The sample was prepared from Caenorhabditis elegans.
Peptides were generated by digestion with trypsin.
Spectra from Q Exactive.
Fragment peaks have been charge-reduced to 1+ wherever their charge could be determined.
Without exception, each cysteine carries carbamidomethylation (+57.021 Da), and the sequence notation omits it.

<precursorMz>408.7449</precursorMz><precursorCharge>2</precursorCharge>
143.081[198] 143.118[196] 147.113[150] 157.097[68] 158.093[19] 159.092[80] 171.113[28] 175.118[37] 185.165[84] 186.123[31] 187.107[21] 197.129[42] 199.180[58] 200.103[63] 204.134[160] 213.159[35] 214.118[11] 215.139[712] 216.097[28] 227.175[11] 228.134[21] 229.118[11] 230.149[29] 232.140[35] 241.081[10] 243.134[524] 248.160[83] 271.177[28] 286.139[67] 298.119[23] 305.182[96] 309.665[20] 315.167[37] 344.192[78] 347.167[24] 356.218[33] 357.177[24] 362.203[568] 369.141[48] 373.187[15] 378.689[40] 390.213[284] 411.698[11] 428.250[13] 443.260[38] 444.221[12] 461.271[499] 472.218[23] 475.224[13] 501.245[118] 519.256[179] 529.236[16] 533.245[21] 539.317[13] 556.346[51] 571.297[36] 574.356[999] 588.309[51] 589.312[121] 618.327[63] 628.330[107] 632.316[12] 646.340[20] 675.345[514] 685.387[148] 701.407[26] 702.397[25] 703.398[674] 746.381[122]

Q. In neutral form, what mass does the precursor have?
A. 815.475 Da, which is the difference m/z − 1.00728 multiplied by 2.

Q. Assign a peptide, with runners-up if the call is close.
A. IEIVGGTK, 0.99

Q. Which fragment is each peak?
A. 147.113 y1; 248.160 y2; 305.182 y3; 362.203 y4; 461.271 y5; 574.356 y6; 703.398 y7; 243.134 b2; 356.218 b3; 230.149 y2-H2O; 344.192 y4-H2O; 443.260 y5-H2O; 556.346 y6-H2O; 685.387 y7-H2O; 215.139 a2; 157.097 internal-VG; 185.165 internal-IV-CO; 213.159 internal-IV; 214.118 internal-VGG; 216.097 internal-GGT; 315.167 internal-VGGT

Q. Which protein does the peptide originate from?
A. Elongation factor Tu, mitochondrial (tufm-1, G5ECM6), residues 285 to 292; number of other genes with the same peptide: 1.